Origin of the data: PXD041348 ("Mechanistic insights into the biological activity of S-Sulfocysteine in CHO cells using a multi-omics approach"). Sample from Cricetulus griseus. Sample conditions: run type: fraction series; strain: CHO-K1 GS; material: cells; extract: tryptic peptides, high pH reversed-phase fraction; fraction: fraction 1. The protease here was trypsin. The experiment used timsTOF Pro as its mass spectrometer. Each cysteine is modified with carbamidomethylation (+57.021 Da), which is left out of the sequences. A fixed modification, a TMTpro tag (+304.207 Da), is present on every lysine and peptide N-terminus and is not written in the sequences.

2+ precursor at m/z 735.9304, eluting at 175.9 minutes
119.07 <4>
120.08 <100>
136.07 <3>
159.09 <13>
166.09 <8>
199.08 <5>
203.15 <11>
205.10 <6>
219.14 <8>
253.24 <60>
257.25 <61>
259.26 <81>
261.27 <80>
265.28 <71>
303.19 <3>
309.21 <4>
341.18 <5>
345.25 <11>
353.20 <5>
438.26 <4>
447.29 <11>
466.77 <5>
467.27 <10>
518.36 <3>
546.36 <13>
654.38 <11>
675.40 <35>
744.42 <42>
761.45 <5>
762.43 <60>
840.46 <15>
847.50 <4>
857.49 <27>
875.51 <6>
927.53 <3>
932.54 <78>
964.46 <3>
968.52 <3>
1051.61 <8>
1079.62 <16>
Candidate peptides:
1. AAVESLGFILF, confident
Protein match: 26S proteasome non-ATPase regulatory subunit 1 (LOC100760261, A0A8C2MWM2) | Protein positions: 617-627 | Protein's organism: Cricetulus griseus
Annotation:
120.08 → F immonium
166.09 → y1
447.29 → b2
518.36 → a3
546.36 → b3
675.40 → b4
744.42 → b5-H2O
762.43 → b5
857.49 → b6-H2O
875.51 → b6
932.54 → b7
1051.61 → a8
1079.62 → b8